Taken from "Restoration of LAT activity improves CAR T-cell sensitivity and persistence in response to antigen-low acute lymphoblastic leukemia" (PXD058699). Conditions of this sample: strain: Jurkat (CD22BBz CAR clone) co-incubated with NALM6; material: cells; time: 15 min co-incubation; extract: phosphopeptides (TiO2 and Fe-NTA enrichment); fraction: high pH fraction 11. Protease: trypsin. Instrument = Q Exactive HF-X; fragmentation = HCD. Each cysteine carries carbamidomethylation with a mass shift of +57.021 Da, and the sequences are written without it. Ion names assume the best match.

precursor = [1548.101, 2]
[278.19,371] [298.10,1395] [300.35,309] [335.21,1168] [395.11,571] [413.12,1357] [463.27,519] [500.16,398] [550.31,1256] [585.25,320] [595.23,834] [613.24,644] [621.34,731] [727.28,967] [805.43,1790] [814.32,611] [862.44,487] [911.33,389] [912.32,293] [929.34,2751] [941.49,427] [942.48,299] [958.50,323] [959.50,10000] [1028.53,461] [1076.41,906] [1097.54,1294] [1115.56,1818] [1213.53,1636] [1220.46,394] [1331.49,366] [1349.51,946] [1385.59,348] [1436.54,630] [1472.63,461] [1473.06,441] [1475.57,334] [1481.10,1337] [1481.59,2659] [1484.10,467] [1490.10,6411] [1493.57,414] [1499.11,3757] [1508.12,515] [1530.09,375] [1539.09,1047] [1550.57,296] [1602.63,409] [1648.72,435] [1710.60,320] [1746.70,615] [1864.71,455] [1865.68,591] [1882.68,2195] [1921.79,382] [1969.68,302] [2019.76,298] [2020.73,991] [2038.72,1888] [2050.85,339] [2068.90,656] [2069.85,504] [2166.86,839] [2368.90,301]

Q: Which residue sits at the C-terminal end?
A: Residue: arginine (R).

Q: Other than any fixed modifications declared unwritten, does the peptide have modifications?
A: Yes. Present: phosphorylation on S20 and a heavy SILAC label on R30.

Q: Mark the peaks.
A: 278.19 = y2 +PR[+6.0201], 335.21 = y3 +G, 463.27 = y4 +Q, 550.31 = y5 +S, 621.34 = y6 +A, 805.43 = y8 +PS, 862.44 = y9 +G, 959.50 = y10 +P, 1213.53 = y12 +SS[+79.9663], 1385.59 = y14 +GD, 1602.63 = y16 +GC, 1746.70 = y18 +SG, 2019.76 = y21 +GSE, 2166.86 = y22 +F, 2368.90 = y24 +SD, 298.10 = b2 +HC, 413.12 = b3 +D, 500.16 = b4 +S, 613.24 = b5 +I, 727.28 = b6 +N, 814.32 = b7 +S, 929.34 = b8 +D, 1076.41 = b9 +F, 1220.46 = b11 +GS, 1349.51 = b12 +E, 1436.54 = b13 +S, 1493.57 = b14 +G, 1550.57 = b15 +G, 1710.60 = b16 +C, 1882.68 = b18 +GD, 1969.68 = b19 +S, 941.49 = y10-H2O, 942.48 = y10-NH3, 1028.53 = y11-H3PO4, 1115.56 = y12-H3PO4, 1648.72 = y18-H3PO4, 1921.79 = y21-H3PO4, 2068.90 = y22-H3PO4, 395.11 = b3-H2O, 595.23 = b5-H2O, 911.33 = b8-H2O, 912.32 = b8-NH3, 1331.49 = b12-H2O, 1475.57 = b14-H2O, 2038.72 = b20-H3PO4, 585.25 = a5, 1499.11 = prec-H3PO4^2, 1539.09 = prec-H2O^2

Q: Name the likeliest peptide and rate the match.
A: HCDSINSDFGSESGGCGDSS[+79.9663]PGPSASQGPR[+6.0201], 99%

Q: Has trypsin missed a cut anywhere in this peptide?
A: Missed sites: 0.

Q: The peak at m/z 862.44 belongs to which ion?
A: That's y9 at m/z 862.44, in other words the last 9 residues (GPSASQGPR), charge 1+.